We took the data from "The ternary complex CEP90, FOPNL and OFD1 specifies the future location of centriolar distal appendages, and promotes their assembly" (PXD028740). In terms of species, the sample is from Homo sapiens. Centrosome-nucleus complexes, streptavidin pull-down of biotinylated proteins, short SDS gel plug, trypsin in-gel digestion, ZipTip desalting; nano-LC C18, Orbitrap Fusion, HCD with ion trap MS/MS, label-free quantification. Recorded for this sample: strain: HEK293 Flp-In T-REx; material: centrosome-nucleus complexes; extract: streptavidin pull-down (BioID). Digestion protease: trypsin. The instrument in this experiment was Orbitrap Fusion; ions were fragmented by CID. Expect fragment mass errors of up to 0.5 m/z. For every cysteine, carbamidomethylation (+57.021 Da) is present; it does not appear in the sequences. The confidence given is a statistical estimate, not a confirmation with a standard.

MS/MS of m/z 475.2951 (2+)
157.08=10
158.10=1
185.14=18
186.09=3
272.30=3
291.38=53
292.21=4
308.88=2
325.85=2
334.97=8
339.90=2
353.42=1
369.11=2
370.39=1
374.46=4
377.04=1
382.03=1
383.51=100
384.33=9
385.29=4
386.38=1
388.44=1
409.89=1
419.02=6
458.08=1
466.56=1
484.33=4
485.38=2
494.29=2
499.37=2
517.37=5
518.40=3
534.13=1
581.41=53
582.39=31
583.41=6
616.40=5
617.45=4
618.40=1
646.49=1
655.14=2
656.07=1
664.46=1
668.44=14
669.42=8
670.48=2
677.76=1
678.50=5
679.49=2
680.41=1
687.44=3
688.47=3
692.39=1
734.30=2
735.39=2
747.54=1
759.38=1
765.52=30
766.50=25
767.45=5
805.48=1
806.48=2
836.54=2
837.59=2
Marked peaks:
y2 +PR	272.30
y3 +P	369.11
y8^2+	419.02
b4	383.51
b6 +PT	581.41
b7 +P	678.50
y1-18	157.08
b4 M+1	384.33
b7 M+1	679.49
Candidates, best first: {"LGLVPTPPR": 0.30}
Precursor neutral mass: 948.576 Da